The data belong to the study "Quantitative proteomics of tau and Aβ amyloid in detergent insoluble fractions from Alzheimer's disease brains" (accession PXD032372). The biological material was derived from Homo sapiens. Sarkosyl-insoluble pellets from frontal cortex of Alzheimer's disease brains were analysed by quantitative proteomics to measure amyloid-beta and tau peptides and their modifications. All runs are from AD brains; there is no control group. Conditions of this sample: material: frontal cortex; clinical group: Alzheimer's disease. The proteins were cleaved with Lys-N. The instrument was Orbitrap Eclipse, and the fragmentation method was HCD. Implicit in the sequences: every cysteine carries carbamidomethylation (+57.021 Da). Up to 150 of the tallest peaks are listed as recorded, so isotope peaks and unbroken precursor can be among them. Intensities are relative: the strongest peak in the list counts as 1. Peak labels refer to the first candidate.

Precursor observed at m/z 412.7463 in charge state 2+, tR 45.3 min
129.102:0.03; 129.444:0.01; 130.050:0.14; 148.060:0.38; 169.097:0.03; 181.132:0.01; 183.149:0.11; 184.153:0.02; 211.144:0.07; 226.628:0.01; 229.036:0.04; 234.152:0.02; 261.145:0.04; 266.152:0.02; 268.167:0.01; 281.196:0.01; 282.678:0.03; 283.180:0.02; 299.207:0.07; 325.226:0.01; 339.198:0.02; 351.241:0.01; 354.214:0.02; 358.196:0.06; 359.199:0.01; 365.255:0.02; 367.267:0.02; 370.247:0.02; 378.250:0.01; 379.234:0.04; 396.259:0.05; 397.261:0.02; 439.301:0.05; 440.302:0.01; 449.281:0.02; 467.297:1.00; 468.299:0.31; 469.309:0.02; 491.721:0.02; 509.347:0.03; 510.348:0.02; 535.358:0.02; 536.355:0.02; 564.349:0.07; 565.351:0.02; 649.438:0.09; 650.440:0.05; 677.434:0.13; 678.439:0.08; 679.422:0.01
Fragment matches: y1 +E at 148.060, y2 +I at 261.145, y3 +P at 358.196, b3 +KGL at 299.207, b4 +P at 396.259, b5 +A at 467.297, b5^2+ at 234.152, b6 +P at 564.349, b6^2+ at 282.678, b7 +I at 677.434, y1-18 at 130.050, b2-17 at 169.097, b3-18 at 281.196, b4-18 at 378.250, b4-17 at 379.234, b5-18 at 449.281, a5 at 439.301, a6 at 536.355, a7 at 649.438, int. LP-28 at 183.149, int. LP at 211.144, int. GLP at 268.167, int. LP-28 iso1 at 184.153, b6^2+ iso1 at 283.180, y3 iso1 at 359.199, b4 iso1 at 397.261, a5 iso1 at 440.302, b5 iso1 at 468.299, b6 iso1 at 565.351, a7 iso1 at 650.440, b7 iso1 at 678.439
Assignment: KGLPAPIE (prob. 0.99)
Modified residues: none | Monoisotopic mass: 823.4804 Da | Mass error: -2.8 ppm | Share of listed intensity explained: 89% | Bond coverage: 5 of 7 | Residues the ladder does not order: K1-L3